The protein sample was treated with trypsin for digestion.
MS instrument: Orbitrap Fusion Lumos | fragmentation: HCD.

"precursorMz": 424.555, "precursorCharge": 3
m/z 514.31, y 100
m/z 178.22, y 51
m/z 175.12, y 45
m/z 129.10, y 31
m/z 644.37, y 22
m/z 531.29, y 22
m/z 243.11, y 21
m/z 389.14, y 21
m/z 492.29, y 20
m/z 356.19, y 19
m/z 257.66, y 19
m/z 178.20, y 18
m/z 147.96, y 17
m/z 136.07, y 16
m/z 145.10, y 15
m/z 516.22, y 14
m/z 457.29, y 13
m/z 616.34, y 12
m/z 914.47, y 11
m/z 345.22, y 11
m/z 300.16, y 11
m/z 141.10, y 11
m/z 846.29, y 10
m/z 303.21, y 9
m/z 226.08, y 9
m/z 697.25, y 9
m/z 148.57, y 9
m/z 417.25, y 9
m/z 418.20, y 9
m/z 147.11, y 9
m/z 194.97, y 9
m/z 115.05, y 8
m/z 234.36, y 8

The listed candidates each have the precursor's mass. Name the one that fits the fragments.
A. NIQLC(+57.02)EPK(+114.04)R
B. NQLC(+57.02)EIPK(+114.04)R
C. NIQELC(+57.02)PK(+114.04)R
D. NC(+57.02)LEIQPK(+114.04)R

B, namely NQLC(+57.02)EIPK(+114.04)R. A count of matched b and y ions gives 5 for A, 7 for B, 5 for C and 4 for D.

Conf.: near certain
Marked peaks: [(514.31, "y3"), (175.12, "y1"), (243.11, "b2"), (356.19, "b3"), (257.66, "y3++"), (516.22, "b4"), (417.25, "y2")]